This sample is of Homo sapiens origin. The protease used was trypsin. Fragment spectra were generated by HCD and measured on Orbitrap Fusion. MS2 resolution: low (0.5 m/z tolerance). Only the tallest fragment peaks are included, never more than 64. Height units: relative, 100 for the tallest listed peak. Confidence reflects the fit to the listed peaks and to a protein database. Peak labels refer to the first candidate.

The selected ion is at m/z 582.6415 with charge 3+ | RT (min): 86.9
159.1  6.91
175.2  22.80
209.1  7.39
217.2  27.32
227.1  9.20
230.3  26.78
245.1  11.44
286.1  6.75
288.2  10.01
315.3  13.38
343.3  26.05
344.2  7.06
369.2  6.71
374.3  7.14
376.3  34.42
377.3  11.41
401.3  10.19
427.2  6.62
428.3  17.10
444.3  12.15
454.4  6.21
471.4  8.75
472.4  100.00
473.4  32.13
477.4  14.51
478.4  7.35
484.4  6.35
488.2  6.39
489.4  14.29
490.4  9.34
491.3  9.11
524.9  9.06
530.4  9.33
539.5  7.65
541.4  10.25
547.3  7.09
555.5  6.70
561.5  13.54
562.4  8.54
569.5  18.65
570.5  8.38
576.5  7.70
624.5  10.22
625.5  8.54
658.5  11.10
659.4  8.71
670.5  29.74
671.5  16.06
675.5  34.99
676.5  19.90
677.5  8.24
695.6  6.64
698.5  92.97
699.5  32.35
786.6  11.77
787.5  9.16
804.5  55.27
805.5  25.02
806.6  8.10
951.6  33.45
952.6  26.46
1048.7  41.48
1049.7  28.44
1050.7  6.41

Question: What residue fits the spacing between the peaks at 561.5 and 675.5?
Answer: Difference 114.0, in line with asparagine (N) (residue mass 114.0).

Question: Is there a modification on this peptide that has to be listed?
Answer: Yes, this peptide has a TMT 6/10/11-plex tag on the N-terminus and carbamidomethylation on C9.

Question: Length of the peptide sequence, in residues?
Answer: Number of residues: 12.

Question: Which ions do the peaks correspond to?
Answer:
472.4,b2+
698.5,b4+
804.5,y6+
1048.7,y8+
675.5,y5+
951.6,y7+
699.5,b4+ 13C
473.4,b2+ 13C
670.5,a4+
1049.7,y8+ 13C
343.3,b1+
805.5,y6+ 13C
175.2,y1+
676.5,y5+ 13C
569.5,b3+
561.5,y4+
315.3,a1+
444.3,a2+
786.6,b11++
658.5,y5-NH3+
541.4,a3+
401.3,y3+
288.2,y2+
524.9,y8++
570.5,b3+ 13C
454.4,b2-H2O+

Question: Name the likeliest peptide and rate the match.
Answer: [+229.1629]-IEPEPFENC[+57.0215]LLR
Certainty: very strong, 99%